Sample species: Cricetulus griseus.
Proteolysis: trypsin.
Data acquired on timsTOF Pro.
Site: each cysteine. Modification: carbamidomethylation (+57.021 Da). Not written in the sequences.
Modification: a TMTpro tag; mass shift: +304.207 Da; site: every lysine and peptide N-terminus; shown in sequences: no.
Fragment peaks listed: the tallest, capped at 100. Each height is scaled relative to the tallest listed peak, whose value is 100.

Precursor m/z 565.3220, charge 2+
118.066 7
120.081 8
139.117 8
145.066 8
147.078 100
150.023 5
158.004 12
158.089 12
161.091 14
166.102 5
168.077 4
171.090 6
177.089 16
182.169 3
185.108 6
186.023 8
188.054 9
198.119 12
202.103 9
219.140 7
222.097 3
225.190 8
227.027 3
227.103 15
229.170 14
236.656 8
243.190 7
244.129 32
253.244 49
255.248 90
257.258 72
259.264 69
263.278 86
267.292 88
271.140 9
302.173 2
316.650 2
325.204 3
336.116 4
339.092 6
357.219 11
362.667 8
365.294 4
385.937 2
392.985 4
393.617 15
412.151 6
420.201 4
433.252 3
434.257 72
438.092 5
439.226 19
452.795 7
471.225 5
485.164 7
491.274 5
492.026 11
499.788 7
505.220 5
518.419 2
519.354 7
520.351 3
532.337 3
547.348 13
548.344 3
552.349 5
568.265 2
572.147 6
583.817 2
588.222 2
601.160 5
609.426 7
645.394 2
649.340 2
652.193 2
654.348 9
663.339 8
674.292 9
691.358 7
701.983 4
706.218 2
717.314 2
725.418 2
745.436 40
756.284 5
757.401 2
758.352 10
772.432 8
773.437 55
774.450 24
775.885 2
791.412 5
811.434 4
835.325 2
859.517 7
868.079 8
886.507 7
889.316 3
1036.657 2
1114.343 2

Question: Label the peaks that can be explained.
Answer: 147.078 y1 +Q; 244.129 y2 +P; 357.219 y3 +L; 434.257 b1 +E; 547.348 b2 +I; 773.437 b4 +PE; 886.507 b5 +L; 227.103 y2-NH3; 519.354 a2

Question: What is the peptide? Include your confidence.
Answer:
1) EIPELPQ (confidence 0.85)
2) ELPELPQ (confidence 0.10)

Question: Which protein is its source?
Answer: Fas apoptotic inhibitory molecule 1 (I79_009112, G3HEW5), residues 207 to 213 (other genes whose proteins hold it: 3).

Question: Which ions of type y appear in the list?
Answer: y1, y2 and y3.

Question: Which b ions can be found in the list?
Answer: b1, b2, b4 and b5.

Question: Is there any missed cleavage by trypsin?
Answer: There are none.